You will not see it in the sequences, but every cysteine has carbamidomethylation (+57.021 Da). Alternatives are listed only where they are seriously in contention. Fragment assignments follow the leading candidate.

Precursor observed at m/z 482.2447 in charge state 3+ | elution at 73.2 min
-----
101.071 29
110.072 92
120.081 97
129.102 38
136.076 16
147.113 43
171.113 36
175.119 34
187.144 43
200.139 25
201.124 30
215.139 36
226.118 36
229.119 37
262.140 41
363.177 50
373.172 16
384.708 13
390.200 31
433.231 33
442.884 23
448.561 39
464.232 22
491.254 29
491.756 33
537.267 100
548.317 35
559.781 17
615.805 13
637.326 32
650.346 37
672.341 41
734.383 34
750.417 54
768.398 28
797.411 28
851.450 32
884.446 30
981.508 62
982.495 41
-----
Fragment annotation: 147.11 (y1); 262.14 (y2); 390.20 (y3); 537.27 (y4); 650.35 (y5); 797.41 (y6); 884.45 (y7); 981.51 (y8); 491.25 (y8(2+)); 559.78 (y9(2+)); 672.34 (y11(2+)); 448.56 (y11(3+)); 464.23 (b4); 129.10 (y1-H2O); 373.17 (y3-NH3); 171.11 (a2); 226.12 (internal PQ); 363.18 (internal PQH); 101.07 (immonium Q); 110.07 (immonium H); 120.08 (immonium F); 491.76 (y8(2+) M+1)
Possible sequences: {"TPQHPSFLFQDK": "99%"}
Mods: none
Calculated mass: 1443.7147 Da
Error: -1.7 ppm
Matched intensity: 63%
Bond coverage: 10 of 11
Protein match: Galectin-3-binding protein (LGALS3BP, Q08380)
Position in protein: 463-474
Organism: Homo sapiens
Order taken from the database: P2-Q3

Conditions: The sample analysed here came from Homo sapiens. Experimental condition: strain: OVCAR433; material: exosomes from cell culture; health: epithelial ovarian cancer; method: Q Exactive LC-MS/MS. Precursor fragmentation: HCD.